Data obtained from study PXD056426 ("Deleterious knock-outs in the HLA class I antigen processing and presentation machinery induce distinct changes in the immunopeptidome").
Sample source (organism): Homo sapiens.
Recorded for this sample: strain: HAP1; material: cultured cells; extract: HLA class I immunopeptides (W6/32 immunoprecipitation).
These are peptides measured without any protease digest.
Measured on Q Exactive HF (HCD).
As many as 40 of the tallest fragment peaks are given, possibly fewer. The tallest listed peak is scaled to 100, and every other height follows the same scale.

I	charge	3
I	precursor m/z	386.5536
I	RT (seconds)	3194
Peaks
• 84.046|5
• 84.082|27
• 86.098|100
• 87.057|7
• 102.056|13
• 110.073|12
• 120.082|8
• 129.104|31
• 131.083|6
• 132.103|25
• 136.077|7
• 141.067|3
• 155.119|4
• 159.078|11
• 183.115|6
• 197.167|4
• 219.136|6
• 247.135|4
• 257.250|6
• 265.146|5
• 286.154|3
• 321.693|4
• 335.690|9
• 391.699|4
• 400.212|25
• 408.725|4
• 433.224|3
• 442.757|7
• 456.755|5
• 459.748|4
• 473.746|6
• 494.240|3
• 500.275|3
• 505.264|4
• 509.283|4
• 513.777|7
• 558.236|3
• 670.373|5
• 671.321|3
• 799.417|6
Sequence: KLYQHEINL
Posterior probability: 99%
PTMs: none; Monoisotopic mass: 1156.6241 Da; Share of listed intensity explained: 66%; Bond coverage: 4 of 8; From protein: CCAAT/enhancer-binding protein zeta (CEBPZ, Q03701); Protein positions: 211-219; Species: Homo sapiens; Measured neutral mass: 1156.639 Da
Peak identities:
immonium E-H2O: 84.046
immonium K-NH3: 84.082
immonium L/I: 86.098
immonium N: 87.057
immonium E: 102.056
immonium H: 110.073
y1: 132.103
immonium Y: 136.077
b5++: 335.690
b6-NH3++: 391.699
b6++: 400.212
b7++: 456.755
int. HEIN: 494.240
b8-NH3++: 505.264
b8++: 513.777
int. YQHE: 558.236
b5: 670.373
b6: 799.417